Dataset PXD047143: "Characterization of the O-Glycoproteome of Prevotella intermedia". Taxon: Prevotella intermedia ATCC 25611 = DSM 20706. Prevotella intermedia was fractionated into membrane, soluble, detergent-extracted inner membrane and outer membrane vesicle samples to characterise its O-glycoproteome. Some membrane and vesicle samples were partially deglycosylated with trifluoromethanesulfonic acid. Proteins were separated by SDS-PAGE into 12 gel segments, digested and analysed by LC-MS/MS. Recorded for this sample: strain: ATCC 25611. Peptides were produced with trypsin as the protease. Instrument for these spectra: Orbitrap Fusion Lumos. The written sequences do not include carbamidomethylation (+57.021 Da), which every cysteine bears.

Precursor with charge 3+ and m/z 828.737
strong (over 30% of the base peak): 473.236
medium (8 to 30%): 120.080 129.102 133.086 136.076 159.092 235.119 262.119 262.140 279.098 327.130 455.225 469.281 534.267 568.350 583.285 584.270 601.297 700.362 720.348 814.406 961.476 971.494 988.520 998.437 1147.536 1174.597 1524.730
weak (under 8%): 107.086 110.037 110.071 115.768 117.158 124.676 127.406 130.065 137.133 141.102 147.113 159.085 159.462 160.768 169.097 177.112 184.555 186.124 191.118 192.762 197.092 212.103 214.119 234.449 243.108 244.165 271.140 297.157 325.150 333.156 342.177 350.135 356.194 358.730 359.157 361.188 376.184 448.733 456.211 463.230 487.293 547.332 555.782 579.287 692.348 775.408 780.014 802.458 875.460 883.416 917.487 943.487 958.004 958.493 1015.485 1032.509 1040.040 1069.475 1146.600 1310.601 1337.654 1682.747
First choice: VNGALPHIDAWYDAFNVQPNDK
Estimated probability: 99%
Calculated mass: 2483.1870 Da | Matched intensity: 73% | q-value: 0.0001 | Neutral mass: 2483.189 Da | Order not shown by the fragments: V1-N2, P6-I8
Fragment matches: imm H = 110.071 | imm F = 120.080 | y1-H2O = 129.102 | imm Y = 136.076 | y1 = 147.113 | imm W = 159.092 | a2 = 186.124 | b2-NH3 = 197.092 | PN internal = 212.103 | b2 = 214.119 | PH internal = 235.119 | NGA internal = 243.108 | FN internal = 262.119 | y2 = 262.140 | b3 = 271.140 | YD internal = 279.098 | b4-NH3 = 325.150 | PND internal = 327.130 | AFN internal = 333.156 | b4 = 342.177 | YDA internal = 350.135 | NGAL internal = 356.194 | y3-NH3 = 359.157 | FNV internal = 361.188 | y3 = 376.184 | y4-H2O = 455.225 | y4-NH3 = 456.211 | PHID internal = 463.230 | y4 = 473.236 | PHIDA internal = 534.267 | b11-NH3^2+ = 579.287 | y5-H2O = 583.285 | y5-NH3 = 584.270 | y5 = 601.297 | y6 = 700.362 | PHIDAW internal = 720.348 | b8 = 802.458 | y7 = 814.406 | b9 = 917.487 | y8 = 961.476 | b10-NH3 = 971.494 | b10 = 988.520 | y17^2+ = 1015.485 | y9 = 1032.509 | a11 = 1146.600 | y10 = 1147.536 | b11 = 1174.597 | y11 = 1310.601 | b12 = 1337.654 | y14 = 1682.747